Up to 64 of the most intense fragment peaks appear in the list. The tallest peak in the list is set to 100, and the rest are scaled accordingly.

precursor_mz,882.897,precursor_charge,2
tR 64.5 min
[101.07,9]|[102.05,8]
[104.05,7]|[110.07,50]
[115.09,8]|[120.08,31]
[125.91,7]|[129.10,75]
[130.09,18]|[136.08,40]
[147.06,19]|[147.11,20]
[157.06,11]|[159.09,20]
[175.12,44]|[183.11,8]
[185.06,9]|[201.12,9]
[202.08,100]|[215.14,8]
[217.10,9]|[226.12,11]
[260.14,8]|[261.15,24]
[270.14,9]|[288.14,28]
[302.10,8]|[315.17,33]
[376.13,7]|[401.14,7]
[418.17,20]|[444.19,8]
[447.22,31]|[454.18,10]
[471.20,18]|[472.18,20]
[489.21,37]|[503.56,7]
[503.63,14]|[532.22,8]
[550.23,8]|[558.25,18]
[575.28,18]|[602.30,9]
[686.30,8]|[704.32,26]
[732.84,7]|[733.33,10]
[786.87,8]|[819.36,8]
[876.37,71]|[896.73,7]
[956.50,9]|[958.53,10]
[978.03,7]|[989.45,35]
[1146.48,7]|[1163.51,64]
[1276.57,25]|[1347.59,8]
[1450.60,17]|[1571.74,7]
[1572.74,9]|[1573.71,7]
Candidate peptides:
1. SNLCALC[Propionamide]IGDEQGENK: 90%
PTMs: propionamide on C7; Molecular formula: C70H117N21O28S2; Calculated monoisotopic mass: 1763.7818 Da; Bonds covered: 12 of 15; Species: Homo sapiens; Neutral mass: 1763.779 Da; Order not fixed by the main ion series: S1-N2, G9-D10, G13-E14
Peak assignments:
* 101.07 = immonium Q
* 102.05 = immonium E
* 129.10 = y1-H2O
* 130.09 = y1-NH3
* 147.11 = y1
* 185.06 = b2-NH3
* 202.08 = b2
* 217.10 = int LC
* 260.14 = int LC[Propionamide]-CO
* 261.15 = y2
* 288.14 = int LC[Propionamide]
* 302.10 = int GDE
* 315.17 = b3
* 401.14 = b4-NH3
* 418.17 = b4
* 447.22 = y4
* 471.20 = b5-H2O
* 472.18 = b5-NH3
* 489.21 = b5
* 558.25 = y5-NH3
* 575.28 = y5
* 602.30 = b6
* 686.30 = y6-H2O
* 704.32 = y6
* 876.37 = y8
* 989.45 = y9
* 1163.51 = y10
* 1276.57 = y11

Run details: The study covers Mycobacterium tuberculosis and Homo sapiens. Sample conditions: extract: FASP tryptic digest. For digestion, trypsin was used. Measured on Q Exactive (HCD).